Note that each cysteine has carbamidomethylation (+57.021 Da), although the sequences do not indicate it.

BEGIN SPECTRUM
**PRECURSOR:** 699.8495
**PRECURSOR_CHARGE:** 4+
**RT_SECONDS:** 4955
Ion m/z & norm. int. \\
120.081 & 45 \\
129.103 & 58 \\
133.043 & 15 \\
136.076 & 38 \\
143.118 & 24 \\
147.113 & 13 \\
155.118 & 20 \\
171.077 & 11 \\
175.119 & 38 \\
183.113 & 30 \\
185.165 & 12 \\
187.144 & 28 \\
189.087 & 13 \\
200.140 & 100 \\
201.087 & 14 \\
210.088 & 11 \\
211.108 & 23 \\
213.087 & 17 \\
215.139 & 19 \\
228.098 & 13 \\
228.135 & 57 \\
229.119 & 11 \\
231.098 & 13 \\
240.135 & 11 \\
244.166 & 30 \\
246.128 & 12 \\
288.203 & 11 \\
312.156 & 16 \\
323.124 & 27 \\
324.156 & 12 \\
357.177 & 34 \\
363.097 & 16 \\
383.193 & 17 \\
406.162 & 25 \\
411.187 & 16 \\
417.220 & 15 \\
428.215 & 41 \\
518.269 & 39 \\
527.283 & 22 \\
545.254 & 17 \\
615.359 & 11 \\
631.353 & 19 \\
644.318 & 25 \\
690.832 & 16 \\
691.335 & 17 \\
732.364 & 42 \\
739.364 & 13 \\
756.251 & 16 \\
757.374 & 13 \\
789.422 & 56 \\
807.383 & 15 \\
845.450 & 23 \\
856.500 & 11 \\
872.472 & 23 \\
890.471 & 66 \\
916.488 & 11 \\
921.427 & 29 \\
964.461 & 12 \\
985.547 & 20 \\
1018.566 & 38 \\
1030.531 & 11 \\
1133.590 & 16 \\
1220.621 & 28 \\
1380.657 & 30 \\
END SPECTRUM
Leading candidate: NLEAVETLGSTSTICSDKTGTLTQNR, 0.99
Elemental formula: C113H194N34O46S
Error: +2.9 ppm
Bond coverage: 15 of 25
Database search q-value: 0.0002
Neutral mass: 2795.369 Da
Annotation:
175.119	y1
417.220	y3
518.269	y4
631.353	y5
789.422	y7
890.471	y8
1018.566	y9
1133.590	y10
1220.621	y11
1380.657	y12
690.832	y12^2
228.135	b2
357.177	b3
428.215	b4
527.283	b5
757.374	b7
211.108	b2-NH3
411.187	b4-NH3
739.364	b7-H2O
200.140	a2
171.077	internal ST-H2O
187.144	internal TL-CO
189.087	internal ST
201.087	internal EA
213.087	internal ET-H2O
215.139	internal TL
229.119	internal VE
231.098	internal ET
363.097	internal CSD
133.043	Imm-C(cam)
691.335	y12^2+i

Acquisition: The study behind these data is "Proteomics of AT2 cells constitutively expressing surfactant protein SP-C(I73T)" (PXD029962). Organism(s): Mus musculus. Conditions of this sample: strain: C57BL/6J; material: isolated lung alveolar type 2 cells; genotype: wild type (WT/CreERT). Proteins were cut into peptides with trypsin. Recorded with HCD fragmentation (instrument: Q Exactive HF).